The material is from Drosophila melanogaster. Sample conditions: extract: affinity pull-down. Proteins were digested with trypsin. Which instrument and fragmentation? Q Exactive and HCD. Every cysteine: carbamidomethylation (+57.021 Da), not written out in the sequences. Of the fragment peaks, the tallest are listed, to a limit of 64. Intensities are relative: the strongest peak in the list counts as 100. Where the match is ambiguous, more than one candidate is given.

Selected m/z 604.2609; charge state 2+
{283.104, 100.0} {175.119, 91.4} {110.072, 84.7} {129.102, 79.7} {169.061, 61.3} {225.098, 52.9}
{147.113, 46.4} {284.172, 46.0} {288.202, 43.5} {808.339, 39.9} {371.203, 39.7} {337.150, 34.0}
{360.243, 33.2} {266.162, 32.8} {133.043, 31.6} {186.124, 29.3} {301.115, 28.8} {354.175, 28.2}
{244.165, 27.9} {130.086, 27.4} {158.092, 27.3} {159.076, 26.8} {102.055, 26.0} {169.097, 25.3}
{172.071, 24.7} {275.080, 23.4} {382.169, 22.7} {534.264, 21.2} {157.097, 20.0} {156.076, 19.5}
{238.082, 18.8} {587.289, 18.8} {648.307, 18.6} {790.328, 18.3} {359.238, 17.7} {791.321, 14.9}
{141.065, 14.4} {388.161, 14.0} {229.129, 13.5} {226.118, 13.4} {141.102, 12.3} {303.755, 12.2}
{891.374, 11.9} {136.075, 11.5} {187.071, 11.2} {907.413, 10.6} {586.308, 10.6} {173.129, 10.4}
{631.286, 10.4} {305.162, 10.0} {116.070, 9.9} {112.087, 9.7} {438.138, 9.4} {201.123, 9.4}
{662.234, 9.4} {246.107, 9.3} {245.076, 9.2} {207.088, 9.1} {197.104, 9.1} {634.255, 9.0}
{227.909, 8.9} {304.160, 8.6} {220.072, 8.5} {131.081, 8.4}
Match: EGNVCNYSHK (high)
Mods: only the fixed ones; Share of listed intensity explained: 61%; Backbone bonds with an ion: 8 of 9
Labelled peaks: 283.104 = b_3-18, 110.072 = Imm-H, 129.102 = y_1-18, 169.061 = b_2-18, 225.098 = SH internal, 147.113 = y_1, 284.172 = y_2, 808.339 = y_6, 371.203 = y_3, 266.162 = y_2-18, 133.043 = Imm-C(cam), 301.115 = b_3, 354.175 = y_3-17, 130.086 = y_1-17, 159.076 = a_2, 102.055 = a_1, 172.071 = GN internal, 275.080 = CN internal, 382.169 = b_4-18, 534.264 = y_4, 648.307 = y_5, 790.328 = y_6-18, 791.321 = y_6-17, 388.161 = YSH internal, 136.075 = Imm-Y, 187.071 = b_2, 907.413 = y_7, 631.286 = y_5-17, 207.088 = SH-18 internal, 197.104 = SH-28 internal